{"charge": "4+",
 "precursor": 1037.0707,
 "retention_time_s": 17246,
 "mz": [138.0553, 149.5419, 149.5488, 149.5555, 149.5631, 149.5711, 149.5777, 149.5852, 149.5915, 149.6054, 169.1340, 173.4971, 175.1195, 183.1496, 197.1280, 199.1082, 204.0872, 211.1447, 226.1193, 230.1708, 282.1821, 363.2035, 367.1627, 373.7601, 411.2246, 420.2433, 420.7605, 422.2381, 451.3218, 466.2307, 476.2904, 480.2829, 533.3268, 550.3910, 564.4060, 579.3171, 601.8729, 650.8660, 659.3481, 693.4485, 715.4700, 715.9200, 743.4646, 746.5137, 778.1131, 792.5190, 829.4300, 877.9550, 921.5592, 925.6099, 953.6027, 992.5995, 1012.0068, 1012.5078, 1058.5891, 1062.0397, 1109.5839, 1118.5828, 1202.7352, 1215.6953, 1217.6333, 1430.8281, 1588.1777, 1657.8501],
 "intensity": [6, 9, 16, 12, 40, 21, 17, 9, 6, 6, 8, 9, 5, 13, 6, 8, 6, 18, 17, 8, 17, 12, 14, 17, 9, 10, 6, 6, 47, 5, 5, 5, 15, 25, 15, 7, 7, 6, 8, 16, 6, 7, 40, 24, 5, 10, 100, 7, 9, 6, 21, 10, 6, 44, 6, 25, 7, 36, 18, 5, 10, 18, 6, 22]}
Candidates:
1. (tmtpro)-EAVRPSAVGEGQGDPPGDVLPTPLAPMPLAEVELK(tmtpro) (prob. 90%)
Molecular formula: C172[13C]14H304N42[15N]4O57S
Monoisotopic mass: 4144.2375 Da
Mass error: +3.9 ppm
Matched intensity: 54%
Backbone bonds with an ion: 15 of 34
Precursor neutral mass: 4144.254 Da
Annotated peaks: 451.3218 (y(1)), 564.4060 (y(2)), 693.4485 (y(3)), 792.5190 (y(4)), 921.5592 (y(5)), 992.5995 (y(6)), 1202.7352 (y(8)), 601.8729 (y(8) 2+), 1430.8281 (y(10)), 715.9200 (y(10) 2+), 650.8660 (b(10) 2+), 1657.8501 (b(14)), 829.4300 (b(14) 2+), 877.9550 (b(15) 2+), 1012.5078 (b(18) 2+), 1062.0397 (b(19) 2+), 1118.5828 (b(20) 2+), 1217.6333 (b(22) 2+), 1109.5839 (b(20)-H2O 2+), 183.1496 (internal LP-CO), 199.1082 (internal PT), 211.1447 (internal LP), 282.1821 (internal PLA), 367.1627 (internal GDPP), 411.2246 (internal PLAE), 466.2307 (internal PPGDV), 480.2829 (internal PTPLA), 579.3171 (internal PPGDVL)

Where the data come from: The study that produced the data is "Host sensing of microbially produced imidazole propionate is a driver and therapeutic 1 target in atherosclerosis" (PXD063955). The specimen is from Mus musculus. The sample was digested using trypsin. Recorded with HCD fragmentation (instrument: Orbitrap Fusion).